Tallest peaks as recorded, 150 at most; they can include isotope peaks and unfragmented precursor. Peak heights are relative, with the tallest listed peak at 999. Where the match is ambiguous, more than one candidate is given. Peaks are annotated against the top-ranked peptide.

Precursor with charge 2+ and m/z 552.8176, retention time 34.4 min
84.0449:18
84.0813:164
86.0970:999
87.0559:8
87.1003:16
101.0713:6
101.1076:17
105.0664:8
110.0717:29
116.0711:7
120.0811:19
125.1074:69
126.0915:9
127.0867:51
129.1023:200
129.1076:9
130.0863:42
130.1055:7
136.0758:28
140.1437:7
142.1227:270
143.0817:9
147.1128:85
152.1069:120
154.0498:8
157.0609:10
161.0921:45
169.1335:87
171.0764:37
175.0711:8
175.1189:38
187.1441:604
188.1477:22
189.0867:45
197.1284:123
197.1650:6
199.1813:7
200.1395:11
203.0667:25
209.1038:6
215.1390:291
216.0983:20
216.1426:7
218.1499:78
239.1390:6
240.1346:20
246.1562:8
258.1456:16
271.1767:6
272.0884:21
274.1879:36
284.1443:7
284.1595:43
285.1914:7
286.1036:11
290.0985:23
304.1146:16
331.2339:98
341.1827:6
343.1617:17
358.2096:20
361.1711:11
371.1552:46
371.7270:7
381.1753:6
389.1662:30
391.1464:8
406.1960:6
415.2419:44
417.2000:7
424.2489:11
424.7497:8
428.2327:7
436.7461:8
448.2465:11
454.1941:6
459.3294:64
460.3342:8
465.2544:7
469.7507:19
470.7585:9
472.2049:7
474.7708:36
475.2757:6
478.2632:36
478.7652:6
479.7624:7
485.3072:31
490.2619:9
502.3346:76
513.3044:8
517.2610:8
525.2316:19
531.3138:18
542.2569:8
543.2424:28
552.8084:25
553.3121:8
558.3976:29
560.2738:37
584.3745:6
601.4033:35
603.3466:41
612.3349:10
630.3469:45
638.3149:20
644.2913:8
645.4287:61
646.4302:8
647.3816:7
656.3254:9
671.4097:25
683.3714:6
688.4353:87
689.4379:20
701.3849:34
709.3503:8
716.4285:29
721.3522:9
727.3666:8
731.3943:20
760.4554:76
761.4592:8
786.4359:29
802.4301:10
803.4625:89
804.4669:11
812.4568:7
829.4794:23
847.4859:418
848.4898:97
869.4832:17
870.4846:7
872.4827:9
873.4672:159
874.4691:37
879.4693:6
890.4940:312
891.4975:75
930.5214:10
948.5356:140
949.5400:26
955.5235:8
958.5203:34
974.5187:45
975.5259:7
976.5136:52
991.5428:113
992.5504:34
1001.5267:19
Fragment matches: nothing assigned
Proposed peptide: unassigned
Measured neutral mass: 1103.621 Da

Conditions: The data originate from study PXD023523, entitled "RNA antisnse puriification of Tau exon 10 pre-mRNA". The sample is from Homo sapiens. Proteolysis: trypsin. Instrument and fragmentation method: Q Exactive HF, HCD.